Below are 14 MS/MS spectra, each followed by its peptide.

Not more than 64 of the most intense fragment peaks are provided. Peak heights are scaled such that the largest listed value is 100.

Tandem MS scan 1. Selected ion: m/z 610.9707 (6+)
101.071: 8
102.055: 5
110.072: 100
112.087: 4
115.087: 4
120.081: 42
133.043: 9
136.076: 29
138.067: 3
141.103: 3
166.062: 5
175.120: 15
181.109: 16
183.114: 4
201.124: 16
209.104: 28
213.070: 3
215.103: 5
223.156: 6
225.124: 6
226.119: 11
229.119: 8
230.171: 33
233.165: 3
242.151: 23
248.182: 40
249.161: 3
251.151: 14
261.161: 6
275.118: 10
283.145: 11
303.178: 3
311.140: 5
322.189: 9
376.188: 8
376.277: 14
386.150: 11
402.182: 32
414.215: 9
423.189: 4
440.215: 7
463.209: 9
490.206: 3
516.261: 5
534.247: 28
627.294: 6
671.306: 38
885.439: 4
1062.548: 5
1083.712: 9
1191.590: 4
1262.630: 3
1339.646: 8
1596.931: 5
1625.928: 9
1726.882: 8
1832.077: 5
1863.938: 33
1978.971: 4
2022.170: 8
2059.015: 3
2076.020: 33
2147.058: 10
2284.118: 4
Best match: [+229.1629]-LQC[+57.0215]PQVDLFYLHAPDHGTPVEETLHAC[+57.0215]QR, 0.90
Assignments: H immonium 110.072, F immonium 120.081, y5 671.306, intact tag 230.171, Y immonium 136.076, y4 534.247, y1 175.120, int QC[+57.0215]P 386.150, b16-NH3 2147.058, int YLH 414.215, y3 463.209, int LHA 322.189, C(cam) immonium 133.043, int DLF 376.188, Q immonium 101.071, b12-NH3 1726.882, y11 1339.646, int PQVD 440.215, E immonium 102.055, R-NH3 immonium 112.087, y7 885.439, y2 303.178

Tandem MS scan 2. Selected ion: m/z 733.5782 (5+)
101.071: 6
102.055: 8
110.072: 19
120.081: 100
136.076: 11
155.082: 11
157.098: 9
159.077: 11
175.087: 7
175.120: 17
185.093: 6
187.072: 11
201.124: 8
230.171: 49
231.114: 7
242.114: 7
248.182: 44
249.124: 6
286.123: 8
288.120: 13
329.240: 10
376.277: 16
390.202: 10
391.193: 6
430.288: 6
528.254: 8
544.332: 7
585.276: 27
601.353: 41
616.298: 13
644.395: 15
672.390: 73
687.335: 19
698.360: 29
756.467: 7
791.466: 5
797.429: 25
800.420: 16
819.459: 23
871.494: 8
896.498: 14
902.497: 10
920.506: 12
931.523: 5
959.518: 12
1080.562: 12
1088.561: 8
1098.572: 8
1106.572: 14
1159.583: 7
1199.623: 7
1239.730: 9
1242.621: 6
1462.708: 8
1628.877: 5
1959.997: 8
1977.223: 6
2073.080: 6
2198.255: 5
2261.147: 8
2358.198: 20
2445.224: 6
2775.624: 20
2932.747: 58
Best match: [+229.1629]-VTNGAFTGEISPGMIK[+229.1629]DC[+57.0215]GATW[+15.9949]VVLGHSER, 0.98
Assignments: F immonium 120.081, b5 672.390, intact tag 230.171, b4 601.353, y6 698.360, y5 585.276, y7 797.429, b6 819.459, y19 2358.198, H immonium 110.072, y1 175.120, a5 644.395, b9 1106.572, y8 896.498, int TGE 288.120, b7 920.506, b8-H2O 959.518, y9-H2O 1080.562, int TG 159.077, int PG 155.082, int GE 187.072, b1 329.240, b7-H2O 902.497, int SP-CO 157.098, int IS 201.124, int PGMIK[+229.1629]D 871.494, y9 1098.572, E immonium 102.055, y15 1959.997, y4 528.254, int PGM 286.123, b9-H2O 1088.561, y18 2261.147, b3 544.332, int SPG 242.114, int PGMIK[+229.1629] 756.467, y10 1199.623, int FT-H2O 231.114, int SP 185.093, b2 430.288, y3 391.193, y16 2073.080, y20 2445.224, int FT 249.124, a6 791.466

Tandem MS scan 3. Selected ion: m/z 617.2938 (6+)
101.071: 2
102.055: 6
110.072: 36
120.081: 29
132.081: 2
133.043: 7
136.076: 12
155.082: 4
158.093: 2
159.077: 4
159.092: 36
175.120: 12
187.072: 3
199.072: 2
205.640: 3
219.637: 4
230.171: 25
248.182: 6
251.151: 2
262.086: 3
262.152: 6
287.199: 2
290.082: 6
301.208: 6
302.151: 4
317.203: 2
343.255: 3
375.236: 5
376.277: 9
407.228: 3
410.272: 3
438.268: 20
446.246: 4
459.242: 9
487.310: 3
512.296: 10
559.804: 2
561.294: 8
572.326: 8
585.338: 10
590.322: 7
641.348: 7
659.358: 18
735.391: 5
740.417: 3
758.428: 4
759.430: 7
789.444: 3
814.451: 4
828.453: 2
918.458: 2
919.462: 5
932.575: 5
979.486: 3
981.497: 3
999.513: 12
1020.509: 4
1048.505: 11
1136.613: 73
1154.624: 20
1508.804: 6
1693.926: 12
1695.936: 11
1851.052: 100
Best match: [+229.1629]-AHFLDADPGFVHSDGTISHHDM[+15.9949]YDYLHLSR, 0.90
Assignments: H immonium 110.072, F immonium 120.081, intact tag 230.171, b2 438.268, b7 999.513, Y immonium 136.076, y1 175.120, y4 512.296, b3 585.338, b1 301.208, y2 262.152, y3 375.236, b2++ 219.637, int PGF 302.151, b5++ 407.228, a2 410.272, b7-H2O 981.497, y1-NH3 158.093

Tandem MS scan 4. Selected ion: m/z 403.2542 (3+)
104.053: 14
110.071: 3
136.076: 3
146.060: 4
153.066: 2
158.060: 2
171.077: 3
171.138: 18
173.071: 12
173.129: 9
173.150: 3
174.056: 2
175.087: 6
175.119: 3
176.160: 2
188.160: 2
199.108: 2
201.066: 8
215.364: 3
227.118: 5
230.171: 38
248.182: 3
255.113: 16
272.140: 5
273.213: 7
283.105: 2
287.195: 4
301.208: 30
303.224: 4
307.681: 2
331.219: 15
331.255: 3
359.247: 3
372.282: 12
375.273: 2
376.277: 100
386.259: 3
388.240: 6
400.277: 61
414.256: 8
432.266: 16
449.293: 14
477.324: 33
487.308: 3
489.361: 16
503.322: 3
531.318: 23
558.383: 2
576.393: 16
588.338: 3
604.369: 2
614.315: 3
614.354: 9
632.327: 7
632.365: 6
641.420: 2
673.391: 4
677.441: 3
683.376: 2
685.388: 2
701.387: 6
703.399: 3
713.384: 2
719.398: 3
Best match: [+229.1629]-AVMTSIK[+229.1629], 0.99
Assignments: y1 376.277, b2 400.277, intact tag 230.171, b1 301.208, b3 531.318, y3 576.393, y2 489.361, M immonium 104.053, a2 372.282, b4-H2O 614.354, a1 273.213, b4 632.365, b5-H2O 701.387, y1-NH3 359.247, a3 503.322, y4 677.441, b5 719.398, y3-H2O 558.383, a4 604.369

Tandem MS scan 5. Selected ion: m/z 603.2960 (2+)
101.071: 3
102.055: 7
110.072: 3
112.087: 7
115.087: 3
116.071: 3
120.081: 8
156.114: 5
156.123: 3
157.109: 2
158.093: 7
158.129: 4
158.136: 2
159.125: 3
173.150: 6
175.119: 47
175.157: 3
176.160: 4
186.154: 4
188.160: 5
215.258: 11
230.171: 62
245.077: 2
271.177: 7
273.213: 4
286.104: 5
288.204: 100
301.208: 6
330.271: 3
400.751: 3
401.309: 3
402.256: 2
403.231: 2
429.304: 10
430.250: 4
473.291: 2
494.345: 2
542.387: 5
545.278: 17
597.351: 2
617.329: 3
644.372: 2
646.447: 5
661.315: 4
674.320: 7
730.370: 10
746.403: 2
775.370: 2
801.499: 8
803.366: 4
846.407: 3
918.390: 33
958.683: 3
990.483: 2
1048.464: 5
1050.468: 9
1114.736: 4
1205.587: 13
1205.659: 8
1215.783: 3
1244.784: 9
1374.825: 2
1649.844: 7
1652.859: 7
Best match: [+229.1629]-AEDEEDIR, 0.99
Assignments: y2 288.204, intact tag 230.171, y1 175.119, b6 918.390, b3 545.278, prec 1205.587, y1-NH3 158.093, R-NH3 immonium 112.087, b4 674.320, E immonium 102.055, y2-NH3 271.177, b1 301.208, y5 661.315, b5 803.366, b2 430.250, a1 273.213, a5 775.370, int ED 245.077, a2 402.256, y3 403.231, y1-H2O 157.109

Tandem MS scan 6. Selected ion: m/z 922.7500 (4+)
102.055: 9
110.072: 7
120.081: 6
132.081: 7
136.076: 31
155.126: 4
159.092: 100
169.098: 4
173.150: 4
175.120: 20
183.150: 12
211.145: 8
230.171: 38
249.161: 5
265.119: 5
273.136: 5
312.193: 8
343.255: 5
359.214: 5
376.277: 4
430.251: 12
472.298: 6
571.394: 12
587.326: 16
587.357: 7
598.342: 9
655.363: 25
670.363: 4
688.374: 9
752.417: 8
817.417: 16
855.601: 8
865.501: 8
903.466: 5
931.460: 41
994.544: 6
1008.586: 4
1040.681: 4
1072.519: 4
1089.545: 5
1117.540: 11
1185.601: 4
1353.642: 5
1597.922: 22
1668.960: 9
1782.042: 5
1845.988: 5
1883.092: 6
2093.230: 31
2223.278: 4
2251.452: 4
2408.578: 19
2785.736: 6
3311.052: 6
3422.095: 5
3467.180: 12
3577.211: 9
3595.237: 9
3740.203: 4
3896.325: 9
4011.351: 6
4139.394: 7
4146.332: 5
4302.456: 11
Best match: [+229.1629]-EAPAGPLEEDDLEPLTLAPAPAPRPPQDLIGLR, 0.99
Assignments: intact tag 230.171, y20 2093.230, b5 655.363, y15 1597.922, y1 175.120, b2 430.251, y5 571.394, b4 598.342, E immonium 102.055, y16 1668.960, int PLT 312.193, b6 752.417, b7 865.501, y18 1883.092, b8 994.544, b1 359.214, y17 1782.042, b11 1353.642, y9 1008.586

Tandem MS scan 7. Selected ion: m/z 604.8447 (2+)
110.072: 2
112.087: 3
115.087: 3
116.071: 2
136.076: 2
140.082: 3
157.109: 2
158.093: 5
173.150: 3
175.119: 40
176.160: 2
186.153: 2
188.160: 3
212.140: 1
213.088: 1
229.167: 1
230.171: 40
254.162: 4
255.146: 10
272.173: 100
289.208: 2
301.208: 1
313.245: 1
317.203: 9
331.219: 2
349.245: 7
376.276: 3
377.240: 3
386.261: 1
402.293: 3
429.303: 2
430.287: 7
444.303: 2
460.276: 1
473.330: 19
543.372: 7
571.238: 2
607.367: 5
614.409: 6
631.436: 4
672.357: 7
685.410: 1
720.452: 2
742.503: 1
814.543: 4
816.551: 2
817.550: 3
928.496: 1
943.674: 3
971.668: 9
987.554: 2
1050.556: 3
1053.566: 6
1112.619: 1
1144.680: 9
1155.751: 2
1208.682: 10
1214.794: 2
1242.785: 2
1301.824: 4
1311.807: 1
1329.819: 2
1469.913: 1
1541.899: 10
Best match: [+229.1629]-TLYIQGER, 0.90
Assignments: intact tag 230.171, y1 175.119, prec 1208.682, y1-NH3 158.093, b3 607.367, R-NH3 immonium 112.087, b2 444.303, b1 331.219, b4 720.452, y1-H2O 157.109, Y immonium 136.076

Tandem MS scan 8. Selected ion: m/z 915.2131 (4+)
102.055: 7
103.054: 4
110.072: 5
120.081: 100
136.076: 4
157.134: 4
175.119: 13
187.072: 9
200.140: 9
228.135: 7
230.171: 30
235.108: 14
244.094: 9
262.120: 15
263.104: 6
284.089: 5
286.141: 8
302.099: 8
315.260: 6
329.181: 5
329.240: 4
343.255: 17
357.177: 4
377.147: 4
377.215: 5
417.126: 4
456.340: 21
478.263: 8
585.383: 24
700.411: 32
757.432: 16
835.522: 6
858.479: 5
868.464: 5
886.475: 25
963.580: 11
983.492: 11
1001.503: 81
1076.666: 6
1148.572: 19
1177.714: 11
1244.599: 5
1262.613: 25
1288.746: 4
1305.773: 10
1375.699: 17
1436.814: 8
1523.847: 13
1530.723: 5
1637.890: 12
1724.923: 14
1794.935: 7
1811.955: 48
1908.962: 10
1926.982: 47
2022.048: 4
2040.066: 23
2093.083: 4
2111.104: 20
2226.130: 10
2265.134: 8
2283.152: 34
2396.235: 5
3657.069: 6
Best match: [+229.1629]-LLEDGEDFNLGDALDSSNSMQTIQK[+229.1629]TTTR, 0.99
Assignments: F immonium 120.081, b7 1001.503, y14 1811.955, y15 1926.982, y19 2283.152, b4 700.411, intact tag 230.171, b9 1262.613, b6 886.475, b3 585.383, y16 2040.066, b2 456.340, y17 2111.104, b8 1148.572, b1 343.255, b10 1375.699, b5 757.432, int FN 262.120, int DF-CO 235.108, y13 1724.923, y1 175.119, y11 1523.847, y12 1637.890, y8 1177.714, b7-H2O 983.492, y6 963.580, y18 2226.130, y9 1305.773, y15-H2O 1908.962, int GDA 244.094, int GE 187.072, int NL-CO 200.140, int LGD 286.141, int EDG 302.099, y10 1436.814, y19-H2O 2265.134, y4 478.263, E immonium 102.055, int NL 228.135, y14-NH3 1794.935, y7 1076.666, int DF 263.104, a1 315.260, y5 835.522, b12-NH3 1530.723, b9-H2O 1244.599, a6 858.479, y20 2396.235, b6-H2O 868.464, int EDG-H2O 284.089, y3 377.215, int DFN 377.147, int LGDA 357.177, y16-H2O 2022.048, y17-H2O 2093.083, int DGED 417.126, y9-NH3 1288.746

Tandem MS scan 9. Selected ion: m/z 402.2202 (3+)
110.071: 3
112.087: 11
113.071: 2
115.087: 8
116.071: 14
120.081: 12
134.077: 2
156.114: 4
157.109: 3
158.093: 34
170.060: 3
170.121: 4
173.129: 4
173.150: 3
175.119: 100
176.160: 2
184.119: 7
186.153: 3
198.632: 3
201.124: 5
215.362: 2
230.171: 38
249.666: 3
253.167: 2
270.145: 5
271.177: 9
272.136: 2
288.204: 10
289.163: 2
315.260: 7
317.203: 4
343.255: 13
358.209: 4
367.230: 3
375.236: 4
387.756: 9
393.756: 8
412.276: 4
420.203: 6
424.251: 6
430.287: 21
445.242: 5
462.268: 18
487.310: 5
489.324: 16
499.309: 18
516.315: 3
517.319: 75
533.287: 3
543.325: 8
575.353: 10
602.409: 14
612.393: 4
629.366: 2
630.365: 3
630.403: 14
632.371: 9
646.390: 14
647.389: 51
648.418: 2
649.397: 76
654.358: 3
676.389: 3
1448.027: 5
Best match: [+229.1629]-HGFTIMNR, 0.99
Assignments: y1 175.119, intact tag 230.171, y1-NH3 158.093, F immonium 120.081, R-NH3 immonium 112.087, a3 543.325, b1++ 184.119, b2 424.251, y3 420.203, H immonium 110.071, y1-H2O 157.109, b1 367.230, y4 533.287, b4-H2O 654.358, y2-NH3 272.136, y2 289.163

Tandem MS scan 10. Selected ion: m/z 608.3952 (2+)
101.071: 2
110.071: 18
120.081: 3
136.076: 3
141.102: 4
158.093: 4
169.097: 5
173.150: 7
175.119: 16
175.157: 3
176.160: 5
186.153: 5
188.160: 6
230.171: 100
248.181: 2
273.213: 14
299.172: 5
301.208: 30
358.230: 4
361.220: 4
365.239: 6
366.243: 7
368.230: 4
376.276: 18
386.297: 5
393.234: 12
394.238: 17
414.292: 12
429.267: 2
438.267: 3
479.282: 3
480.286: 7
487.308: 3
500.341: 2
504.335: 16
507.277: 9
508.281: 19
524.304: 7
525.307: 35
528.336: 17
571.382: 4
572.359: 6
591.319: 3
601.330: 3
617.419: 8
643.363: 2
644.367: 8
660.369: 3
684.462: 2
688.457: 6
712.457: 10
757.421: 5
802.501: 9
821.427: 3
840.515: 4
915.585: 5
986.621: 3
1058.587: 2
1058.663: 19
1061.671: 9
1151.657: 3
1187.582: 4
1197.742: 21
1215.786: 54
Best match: [+229.1629]-AINAIQK[+229.1629], 0.99
Assignments: intact tag 230.171, prec 1215.786, b1 301.208, y1 376.276, b3 528.336, y2 504.335, a1 273.213, b2 414.292, b5 712.457, y5 802.501, y3 617.419, y4 688.457, a2 386.297, y6 915.585, int INA 299.172, b6 840.515, y2-NH3 487.308, a3 500.341, Q immonium 101.071, a5 684.462

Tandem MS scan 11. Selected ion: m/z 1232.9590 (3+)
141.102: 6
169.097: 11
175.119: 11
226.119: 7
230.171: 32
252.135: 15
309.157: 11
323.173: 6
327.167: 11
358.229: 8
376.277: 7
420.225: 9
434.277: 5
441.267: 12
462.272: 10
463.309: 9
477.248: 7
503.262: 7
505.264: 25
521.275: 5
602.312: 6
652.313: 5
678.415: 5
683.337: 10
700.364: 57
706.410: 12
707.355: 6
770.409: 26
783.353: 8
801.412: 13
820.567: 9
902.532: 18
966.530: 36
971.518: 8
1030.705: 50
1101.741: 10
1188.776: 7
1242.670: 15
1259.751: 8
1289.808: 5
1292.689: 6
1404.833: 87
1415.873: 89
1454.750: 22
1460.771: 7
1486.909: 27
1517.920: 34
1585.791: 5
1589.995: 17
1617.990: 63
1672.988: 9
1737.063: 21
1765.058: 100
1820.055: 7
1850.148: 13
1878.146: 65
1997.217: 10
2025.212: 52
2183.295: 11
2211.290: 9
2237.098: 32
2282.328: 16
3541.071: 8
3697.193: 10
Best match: [+229.1629]-GAM[+15.9949]PPAPVPAGTPAPPGPATMMPDGTLGLTPPTTER, 0.90
Assignments: y6 700.364, b8 966.530, intact tag 230.171, y22 2237.098, b6 770.409, b3 505.264, y14 1454.750, b8-CH4SO 902.532, int PPG 252.135, y12 1242.670, y7 801.412, b3-CH4SO 441.267, b6-CH4SO 706.410, int PAGT 327.167, y1 175.119, int PPAPV 462.272, y6-NH3 683.337, int PAPPG 420.225, b2 358.229, y9 971.518, b14 1460.771, int PAG 226.119, b4 602.312, int APPG 323.173, b12 1292.689, int PPGPAT 521.275, y15 1585.791

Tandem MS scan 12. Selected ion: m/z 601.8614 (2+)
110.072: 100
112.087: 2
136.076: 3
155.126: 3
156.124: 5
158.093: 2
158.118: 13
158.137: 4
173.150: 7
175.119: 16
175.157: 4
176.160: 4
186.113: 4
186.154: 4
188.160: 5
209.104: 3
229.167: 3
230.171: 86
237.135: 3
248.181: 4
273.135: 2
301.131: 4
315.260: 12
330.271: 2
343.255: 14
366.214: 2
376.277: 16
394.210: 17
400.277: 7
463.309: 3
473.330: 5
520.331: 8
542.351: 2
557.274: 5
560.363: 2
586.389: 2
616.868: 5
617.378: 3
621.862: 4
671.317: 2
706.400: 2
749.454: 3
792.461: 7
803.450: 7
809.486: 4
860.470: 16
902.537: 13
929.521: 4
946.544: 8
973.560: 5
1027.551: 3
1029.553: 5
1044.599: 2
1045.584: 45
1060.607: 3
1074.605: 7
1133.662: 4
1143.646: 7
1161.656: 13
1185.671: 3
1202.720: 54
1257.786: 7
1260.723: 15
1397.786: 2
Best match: [+229.1629]-LGPGEGSK[+229.1629], 0.90
Assignments: intact tag 230.171, prec 1202.720, y1 376.277, y7 860.470, b1 343.255, a1 315.260, y3 520.331, b2 400.277, y6 803.450, y2 463.309, y5 706.400

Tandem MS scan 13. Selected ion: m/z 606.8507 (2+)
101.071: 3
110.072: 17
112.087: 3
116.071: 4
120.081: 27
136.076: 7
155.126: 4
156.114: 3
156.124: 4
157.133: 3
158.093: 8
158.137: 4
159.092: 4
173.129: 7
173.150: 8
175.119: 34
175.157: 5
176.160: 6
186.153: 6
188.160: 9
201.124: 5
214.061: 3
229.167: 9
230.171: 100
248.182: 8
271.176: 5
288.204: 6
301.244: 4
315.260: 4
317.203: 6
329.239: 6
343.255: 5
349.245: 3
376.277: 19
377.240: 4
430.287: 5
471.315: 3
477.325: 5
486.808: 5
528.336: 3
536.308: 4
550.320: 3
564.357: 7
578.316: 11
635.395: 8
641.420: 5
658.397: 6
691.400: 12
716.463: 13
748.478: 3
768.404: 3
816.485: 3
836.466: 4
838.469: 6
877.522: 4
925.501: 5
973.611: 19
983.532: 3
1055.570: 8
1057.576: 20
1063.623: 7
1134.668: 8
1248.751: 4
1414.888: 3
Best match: [+229.1629]-FNSLFSLR, 0.99
Assignments: intact tag 230.171, y1 175.119, F immonium 120.081, b4 691.400, b3 578.316, y5 635.395, y1-NH3 158.093, y2 288.204, b5 838.469, y2-NH3 271.176, b6 925.501, b1 377.240, y7 836.466, R-NH3 immonium 112.087, a1 349.245, a3 550.320

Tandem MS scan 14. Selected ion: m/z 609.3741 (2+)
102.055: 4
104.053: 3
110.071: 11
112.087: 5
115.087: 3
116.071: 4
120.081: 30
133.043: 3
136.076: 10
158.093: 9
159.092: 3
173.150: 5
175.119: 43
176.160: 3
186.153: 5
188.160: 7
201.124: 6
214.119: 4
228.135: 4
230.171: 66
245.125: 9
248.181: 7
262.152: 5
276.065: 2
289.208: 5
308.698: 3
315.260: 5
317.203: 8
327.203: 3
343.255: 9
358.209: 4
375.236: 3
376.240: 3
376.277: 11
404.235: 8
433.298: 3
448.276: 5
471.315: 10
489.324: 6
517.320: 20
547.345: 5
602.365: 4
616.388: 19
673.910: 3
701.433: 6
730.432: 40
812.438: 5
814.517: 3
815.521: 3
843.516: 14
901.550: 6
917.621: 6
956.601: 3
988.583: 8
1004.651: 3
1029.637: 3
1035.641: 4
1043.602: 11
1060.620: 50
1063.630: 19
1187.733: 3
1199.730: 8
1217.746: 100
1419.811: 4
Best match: [+229.1629]-SSLVNLLSR, 0.99
Assignments: prec 1217.746, intact tag 230.171, y1 175.119, b5 730.432, b3 517.320, b4 616.388, b6 843.516, y1-NH3 158.093, y2-NH3 245.125, b2 404.235, b1 317.203, y8 901.550, y6 701.433, a3 489.324, R-NH3 immonium 112.087, y2 262.152, a1 289.208, y3-NH3 358.209, y5 602.365, a6 815.521, a2 376.240, int LVN 327.203, b7 956.601, y3 375.236, y7 814.517

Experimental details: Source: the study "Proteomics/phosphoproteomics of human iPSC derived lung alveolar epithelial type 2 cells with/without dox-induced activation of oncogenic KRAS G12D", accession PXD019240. organism=Homo sapiens. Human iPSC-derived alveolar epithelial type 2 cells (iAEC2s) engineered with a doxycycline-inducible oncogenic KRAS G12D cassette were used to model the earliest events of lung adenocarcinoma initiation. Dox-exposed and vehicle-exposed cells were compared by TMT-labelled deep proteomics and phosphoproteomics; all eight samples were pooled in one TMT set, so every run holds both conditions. The digesting enzyme was trypsin. Instrument: Q Exactive HF-X. The peak lists were processed by MaxQuant, which moves fragments of known charge to their 1+ m/z.